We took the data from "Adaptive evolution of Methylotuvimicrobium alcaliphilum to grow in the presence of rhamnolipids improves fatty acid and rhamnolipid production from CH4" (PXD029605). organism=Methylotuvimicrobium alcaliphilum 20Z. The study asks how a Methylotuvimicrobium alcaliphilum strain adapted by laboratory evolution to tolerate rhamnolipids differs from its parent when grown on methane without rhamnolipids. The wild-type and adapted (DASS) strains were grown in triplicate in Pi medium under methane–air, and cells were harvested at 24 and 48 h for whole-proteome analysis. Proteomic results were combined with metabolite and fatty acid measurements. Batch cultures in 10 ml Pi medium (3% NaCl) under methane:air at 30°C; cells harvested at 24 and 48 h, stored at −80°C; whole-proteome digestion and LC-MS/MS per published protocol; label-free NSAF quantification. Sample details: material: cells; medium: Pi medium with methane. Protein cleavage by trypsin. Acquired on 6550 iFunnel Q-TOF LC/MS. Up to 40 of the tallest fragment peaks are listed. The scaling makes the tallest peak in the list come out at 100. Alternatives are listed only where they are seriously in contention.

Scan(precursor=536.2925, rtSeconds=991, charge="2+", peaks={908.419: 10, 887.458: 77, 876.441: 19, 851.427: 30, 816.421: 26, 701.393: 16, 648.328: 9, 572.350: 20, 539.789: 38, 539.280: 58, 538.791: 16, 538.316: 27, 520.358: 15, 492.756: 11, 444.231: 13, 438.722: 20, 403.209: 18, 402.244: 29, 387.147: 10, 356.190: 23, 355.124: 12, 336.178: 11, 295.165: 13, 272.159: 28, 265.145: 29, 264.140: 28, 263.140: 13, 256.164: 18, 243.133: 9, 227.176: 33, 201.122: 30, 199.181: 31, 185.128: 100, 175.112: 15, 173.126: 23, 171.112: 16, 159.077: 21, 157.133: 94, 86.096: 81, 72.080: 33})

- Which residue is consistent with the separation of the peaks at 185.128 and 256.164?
  The gap equals 71.036 and corresponds to alanine (A), which has a residue mass of 71.037.

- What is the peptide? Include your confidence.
  ALADEGINIR - firm

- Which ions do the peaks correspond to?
  b2 at 185.128, a2 at 157.133, Imm-L/I at 86.096, y8 at 887.458, y3 at 402.244, y7 at 816.421, y5 at 572.350, b3 at 256.164, y6 at 701.393, int(GI) at 171.112, y8 2+ at 444.231

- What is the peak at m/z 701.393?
  The ion y6 accounts for m/z 701.393: the last 6 residues (EGINIR), charge 1+.